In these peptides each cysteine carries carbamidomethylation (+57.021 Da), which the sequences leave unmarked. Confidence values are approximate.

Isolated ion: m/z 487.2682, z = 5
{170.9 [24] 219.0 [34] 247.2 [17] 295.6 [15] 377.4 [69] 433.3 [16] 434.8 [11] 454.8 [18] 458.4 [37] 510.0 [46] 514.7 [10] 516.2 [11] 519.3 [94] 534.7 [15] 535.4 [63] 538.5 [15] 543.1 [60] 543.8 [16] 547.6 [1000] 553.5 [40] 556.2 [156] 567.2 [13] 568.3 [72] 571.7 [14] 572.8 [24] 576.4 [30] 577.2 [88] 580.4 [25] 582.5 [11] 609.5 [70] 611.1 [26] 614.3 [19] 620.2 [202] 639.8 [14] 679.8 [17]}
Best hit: DMLRSQVARQTELGKEAKKIM (confidence 90%)
Elemental formula: C102H182N32O32S2
Precursor error: +0.3 ppm
Precursor neutral mass: 2431.305 Da
Labelled peaks:
519.3,y4
219.0,a2

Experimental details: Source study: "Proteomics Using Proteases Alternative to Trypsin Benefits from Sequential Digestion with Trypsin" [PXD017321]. Species of origin: Schizosaccharomyces pombe OY26. Recorded for this sample: strain: oy26; material: whole cell lysate; extract: in-gel digest with AspN. Enzyme used for proteolysis: Asp-N. Instrument: LTQ Orbitrap Elite; fragmentation: CID. Fragment tolerance: 0.5 m/z.